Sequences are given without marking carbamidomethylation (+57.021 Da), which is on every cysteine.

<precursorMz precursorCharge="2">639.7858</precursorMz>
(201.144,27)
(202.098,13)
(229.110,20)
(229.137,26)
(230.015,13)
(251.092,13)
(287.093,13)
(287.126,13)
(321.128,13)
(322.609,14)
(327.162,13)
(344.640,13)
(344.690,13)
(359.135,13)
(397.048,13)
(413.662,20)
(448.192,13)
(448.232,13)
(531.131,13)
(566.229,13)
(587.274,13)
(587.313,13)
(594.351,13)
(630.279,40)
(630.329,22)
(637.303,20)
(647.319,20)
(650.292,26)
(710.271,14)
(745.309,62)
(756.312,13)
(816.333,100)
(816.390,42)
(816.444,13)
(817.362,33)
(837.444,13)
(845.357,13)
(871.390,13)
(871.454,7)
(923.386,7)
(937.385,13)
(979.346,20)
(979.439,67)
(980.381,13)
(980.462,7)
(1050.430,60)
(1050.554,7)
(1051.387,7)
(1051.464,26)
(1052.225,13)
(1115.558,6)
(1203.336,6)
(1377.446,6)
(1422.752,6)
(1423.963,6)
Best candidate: EVAYADYYER, 0.99
Modifications: none
Precursor error: +0.5 ppm
Share of listed intensity explained: 35%
Backbone bonds with an ion: 5 of 9
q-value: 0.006
Residues whose order the peaks leave open: E1-V2, Y7-R10
Peak assignments: 229.110 = b2 | 287.126 = y2-17 | 566.229 = y9-18^2 | 630.279 = y4 | 745.309 = y5 | 816.333 = y6 | 979.439 = y7 | 1050.430 = y8

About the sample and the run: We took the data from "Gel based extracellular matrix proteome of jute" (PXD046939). The analysed material came from Corchorus olitorius. Recorded for this sample: strain: O-4; material: seedling. Enzyme used for proteolysis: trypsin. Mass spectrometer: TripleTOF 6600.